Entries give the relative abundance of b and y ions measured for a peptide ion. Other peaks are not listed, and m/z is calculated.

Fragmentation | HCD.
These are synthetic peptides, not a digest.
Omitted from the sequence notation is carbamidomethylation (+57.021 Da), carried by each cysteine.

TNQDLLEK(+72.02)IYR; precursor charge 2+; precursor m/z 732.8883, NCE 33
175.119,100 = y1
216.098,54 = b2
338.182,35 = y2
451.266,12 = y3
459.183,19 = b4
651.382,35 = y4
780.425,74 = y5
893.509,72 = y6
1006.593,55 = y7
1121.620,67 = y8
1249.679,25 = y9

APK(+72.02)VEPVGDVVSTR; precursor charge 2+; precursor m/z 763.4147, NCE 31
169.097,22 = b2
175.119,32 = y1
363.199,13 = y3
369.213,96 = b3
465.256,1 = y9²⁺
468.282,34 = b4
561.336,17 = y5
597.324,31 = b5
676.359,2 = b13²⁺
676.362,2 = y6
679.370,3 = y12²⁺
727.896,25 = y13²⁺
733.384,21 = y7
832.452,7 = y8
850.467,1 = b8
929.505,100 = y9
1058.548,58 = y10
1064.562,1 = b10
1157.616,52 = y11
1163.631,3 = b11
1357.732,19 = y12

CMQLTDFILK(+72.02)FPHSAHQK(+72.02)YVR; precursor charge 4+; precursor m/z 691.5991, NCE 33
175.119,42 = y1
437.251,9 = y3
481.249,11 = y11³⁺
530.780,14 = y8²⁺
585.649,11 = y13³⁺
599.310,61 = y9²⁺
647.836,100 = y10²⁺
721.370,54 = y11²⁺
765.425,19 = y5
821.428,65 = y12²⁺
877.970,58 = y13²⁺
902.484,15 = y6
934.513,26 = y14²⁺
973.521,17 = y7
1008.047,10 = y15²⁺
1060.553,38 = y8
1065.560,10 = y16²⁺
1197.612,16 = y9
1294.665,67 = y10
1441.734,11 = y11

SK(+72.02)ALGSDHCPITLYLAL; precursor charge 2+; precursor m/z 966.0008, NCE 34
132.102,7 = y1
203.139,23 = y2
288.155,80 = b2
316.223,4 = y3
359.193,100 = b3
472.277,19 = b4
868.416,17 = b8

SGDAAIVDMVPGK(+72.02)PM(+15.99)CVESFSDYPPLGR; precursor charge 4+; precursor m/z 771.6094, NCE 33
175.119,39 = y1
232.140,6 = y2
260.088,12 = b3
270.169,33 = y5²⁺
331.125,12 = b4
402.162,28 = b5
442.277,37 = y4
515.246,22 = b6
539.330,100 = y5
702.393,34 = y6
729.341,17 = b8
817.420,13 = y7
860.382,15 = b9
904.452,16 = y8
1138.553,11 = y10
1267.595,11 = y11

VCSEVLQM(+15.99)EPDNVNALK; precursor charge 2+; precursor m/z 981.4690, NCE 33
147.113,16 = y1
260.197,11 = y2
331.234,11 = y3
445.277,45 = y4
544.345,14 = y5
575.249,5 = b5
658.388,32 = y6
773.415,3 = y7
870.468,100 = y8
999.511,35 = y9
1146.546,41 = y10
1274.604,19 = y11
1387.689,31 = y12
1486.757,6 = y13
1702.832,4 = y15

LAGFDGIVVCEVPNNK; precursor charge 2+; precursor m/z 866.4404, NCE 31
147.113,13 = y1
185.128,17 = b2
242.150,26 = b3
261.156,11 = y2
375.199,7 = y3
389.218,8 = b4
472.251,100 = y4
504.245,11 = b5
561.267,9 = b6
571.320,14 = y5
586.311,2 = y10²⁺
674.351,2 = b7
700.362,4 = y6
773.419,4 = b8
809.898,3 = y15²⁺
860.393,18 = y7
959.461,15 = y8
1032.518,2 = b10
1058.530,30 = y9
1171.614,1 = y10
1228.635,7 = y11
1343.662,2 = y12
1547.752,1 = y14

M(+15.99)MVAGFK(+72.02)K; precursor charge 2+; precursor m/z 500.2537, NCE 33
147.113,17 = y1
279.083,42 = b2
347.229,50 = y2
378.152,44 = b3
494.297,15 = y3
551.319,44 = y4
622.356,100 = y5
721.424,67 = y6
852.465,14 = y7

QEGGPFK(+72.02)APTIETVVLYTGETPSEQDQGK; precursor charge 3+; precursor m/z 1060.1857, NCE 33
147.113,9 = y1
204.134,7 = y2
258.108,7 = b2
332.193,9 = y3
372.151,4 = b4
447.220,10 = y4
575.278,14 = y5
616.273,10 = b6
664.330,5 = b12²⁺
704.321,11 = y6
714.854,11 = b13²⁺
791.353,6 = y7
816.389,33 = b7
887.426,53 = b8
888.406,100 = y8
989.453,28 = y9
1085.526,11 = b10
1118.496,8 = y10
1175.517,44 = y11
1198.610,8 = b11
1276.565,26 = y12
1327.653,6 = b12
1428.701,7 = b13
1439.629,20 = y13

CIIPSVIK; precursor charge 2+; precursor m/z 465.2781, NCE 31
147.113,62 = y1
260.197,47 = y2
274.122,75 = b2
359.265,5 = y3
385.263,2 = y7²⁺
387.206,11 = b3
446.297,11 = y4
484.259,5 = b4
543.350,100 = y5
656.434,85 = y6
769.518,3 = y7

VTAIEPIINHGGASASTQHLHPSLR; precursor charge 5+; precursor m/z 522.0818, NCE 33
175.119,30 = y1
201.123,49 = b2
236.648,11 = y4²⁺
272.160,8 = b3
287.168,3 = y7³⁺
288.203,7 = y2
305.177,5 = y5²⁺
375.235,9 = y3
385.245,5 = b4
392.548,3 = y10³⁺
430.248,24 = y7²⁺
445.237,5 = y12³⁺
472.288,100 = y4
544.802,14 = y9²⁺
544.809,14 = b10²⁺
552.617,27 = y16³⁺
588.318,31 = y10²⁺
590.631,28 = y17³⁺
609.347,78 = y5
623.836,12 = y11²⁺
628.326,39 = y18³⁺
628.990,26 = b19³⁺
666.021,28 = y19³⁺
666.685,19 = b20³⁺
667.352,24 = y12²⁺
698.371,98 = y20³⁺
702.871,6 = y13²⁺
722.431,36 = y6
724.424,5 = b7
731.381,21 = y14²⁺
741.386,12 = y21³⁺
759.892,51 = y15²⁺
759.899,51 = b16²⁺
802.759,4 = y23³⁺
828.422,30 = y16²⁺
859.490,24 = y7
885.443,24 = y17²⁺
941.985,18 = y18²⁺
942.982,7 = b19²⁺
987.548,7 = y8
998.527,4 = y19²⁺
1047.054,4 = y20²⁺
1175.628,5 = y10